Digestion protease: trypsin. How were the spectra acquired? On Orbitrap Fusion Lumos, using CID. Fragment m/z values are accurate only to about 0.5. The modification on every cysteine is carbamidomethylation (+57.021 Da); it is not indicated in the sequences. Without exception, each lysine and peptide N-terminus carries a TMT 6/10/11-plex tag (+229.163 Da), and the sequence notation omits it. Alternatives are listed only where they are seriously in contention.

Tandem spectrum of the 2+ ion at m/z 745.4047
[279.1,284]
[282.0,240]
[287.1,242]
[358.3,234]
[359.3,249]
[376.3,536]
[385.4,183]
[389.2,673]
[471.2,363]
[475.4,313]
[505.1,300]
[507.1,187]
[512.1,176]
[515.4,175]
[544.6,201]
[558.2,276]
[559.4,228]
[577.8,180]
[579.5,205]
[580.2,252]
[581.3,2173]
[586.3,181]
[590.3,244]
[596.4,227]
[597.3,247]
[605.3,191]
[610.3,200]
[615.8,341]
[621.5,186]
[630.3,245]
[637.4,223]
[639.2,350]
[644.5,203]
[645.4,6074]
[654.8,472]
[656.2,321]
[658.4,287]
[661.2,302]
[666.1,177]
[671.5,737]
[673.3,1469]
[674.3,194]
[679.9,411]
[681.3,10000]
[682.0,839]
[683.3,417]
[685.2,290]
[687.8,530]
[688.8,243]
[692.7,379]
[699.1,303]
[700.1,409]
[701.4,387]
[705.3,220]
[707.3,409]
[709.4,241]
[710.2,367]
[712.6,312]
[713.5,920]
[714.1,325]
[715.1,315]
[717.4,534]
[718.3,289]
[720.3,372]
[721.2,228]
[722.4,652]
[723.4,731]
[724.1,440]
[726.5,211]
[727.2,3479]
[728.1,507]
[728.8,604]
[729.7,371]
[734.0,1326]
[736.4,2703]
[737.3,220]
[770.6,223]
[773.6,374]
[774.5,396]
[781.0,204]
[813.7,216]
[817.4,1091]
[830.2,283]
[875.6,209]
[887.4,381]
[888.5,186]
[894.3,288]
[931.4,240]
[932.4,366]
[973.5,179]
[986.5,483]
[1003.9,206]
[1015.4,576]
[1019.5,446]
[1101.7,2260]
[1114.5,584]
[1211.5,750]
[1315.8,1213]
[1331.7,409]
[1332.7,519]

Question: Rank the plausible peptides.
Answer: GAISDTIVDVDR, probability 0.99

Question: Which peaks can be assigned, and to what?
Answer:
389.2 → y(3) +VDR
817.4 → y(7)
932.4 → y(8) +D
1019.5 → y(9) +S
287.1 → b(1) +G
358.3 → b(2) +A
471.2 → b(3) +I
673.3 → b(5) +SD
774.5 → b(6) +T
887.4 → b(7) +I
986.5 → b(8) +V
1101.7 → b(9) +D
1315.8 → b(11) +VD
1114.5 → y(10)-H2O
645.4 → a(5)
736.4 → precursor-H2O++
674.3 → b(5) 13C
888.5 → b(7) 13C

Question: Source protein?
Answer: Dehydrogenase/reductase SDR family member 7B (Dhrs7b, Q5RJY4), residues 149 to 160.

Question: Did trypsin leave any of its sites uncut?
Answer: Missed cleavages: none.